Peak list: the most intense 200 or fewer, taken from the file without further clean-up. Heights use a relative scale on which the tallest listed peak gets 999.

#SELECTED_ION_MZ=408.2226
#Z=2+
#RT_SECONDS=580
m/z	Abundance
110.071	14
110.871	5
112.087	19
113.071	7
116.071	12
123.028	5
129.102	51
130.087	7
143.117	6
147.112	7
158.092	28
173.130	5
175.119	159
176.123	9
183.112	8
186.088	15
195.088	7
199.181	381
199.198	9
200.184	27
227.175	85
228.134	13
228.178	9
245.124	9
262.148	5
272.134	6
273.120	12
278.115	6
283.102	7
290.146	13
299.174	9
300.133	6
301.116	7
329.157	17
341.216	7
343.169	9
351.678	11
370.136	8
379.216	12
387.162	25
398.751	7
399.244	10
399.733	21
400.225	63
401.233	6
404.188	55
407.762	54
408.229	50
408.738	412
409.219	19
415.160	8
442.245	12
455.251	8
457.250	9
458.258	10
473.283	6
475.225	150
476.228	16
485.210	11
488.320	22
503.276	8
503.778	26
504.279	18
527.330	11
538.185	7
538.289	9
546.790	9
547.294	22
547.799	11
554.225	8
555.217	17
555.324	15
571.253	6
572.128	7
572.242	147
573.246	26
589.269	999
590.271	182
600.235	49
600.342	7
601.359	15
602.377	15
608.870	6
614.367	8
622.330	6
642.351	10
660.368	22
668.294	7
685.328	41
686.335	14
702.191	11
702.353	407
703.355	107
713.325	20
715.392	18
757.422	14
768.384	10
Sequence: ILNANDR (0.99)
Monoisotopic mass: 814.4297 Da; Precursor mass error: +1.1 ppm; Backbone bonds with an ion: 6 of 6; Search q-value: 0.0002; Species: Akkermansia muciniphila
Peak labels:
| m/z | ion |
|---|---|
| 112.087 | Imm-R-17 |
| 158.092 | y1-17 |
| 175.119 | y1 |
| 176.123 | y1 M+1 |
| 186.088 | int(NA) |
| 199.181 | a2 |
| 200.184 | a2 M+1 |
| 227.175 | b2 |
| 228.134 | int(LN) |
| 228.178 | b2 M+1 |
| 272.134 | y2-18 |
| 273.120 | y2-17 |
| 290.146 | y2 |
| 299.174 | int(LNA) |
| 301.116 | int(AND) |
| 341.216 | b3 |
| 343.169 | y6-17^2+ |
| 351.678 | y6^2+ |
| 387.162 | y3-17 |
| 404.188 | y3 |
| 415.160 | int(NAND) |
| 475.225 | y4 |
| 476.228 | y4 M+1 |
| 571.253 | y5-18 |
| 572.242 | y5-17 |
| 573.246 | y5-17 M+1 |
| 589.269 | y5 |
| 590.271 | y5 M+1 |
| 685.328 | y6-17 |
| 686.335 | y6-17 M+1 |
| 702.353 | y6 |
| 703.355 | y6 M+1 |
Another precursor seems to contribute: RGDLISR [z=2] - b3 329.157, y4 488.320, b5 555.324, y6 660.368

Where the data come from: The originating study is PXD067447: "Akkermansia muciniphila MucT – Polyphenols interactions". The sample comes from Akkermansia muciniphila ATCC BAA-835. Conditions of this sample: strain: MucT (ATCC BAA-835); material: cells; medium: basal medium; treatment: vehicle control; time: 12 h. The proteins had been digested by trypsin. The mass spectrometer used was Orbitrap Exploris 480, with HCD as the fragmentation method.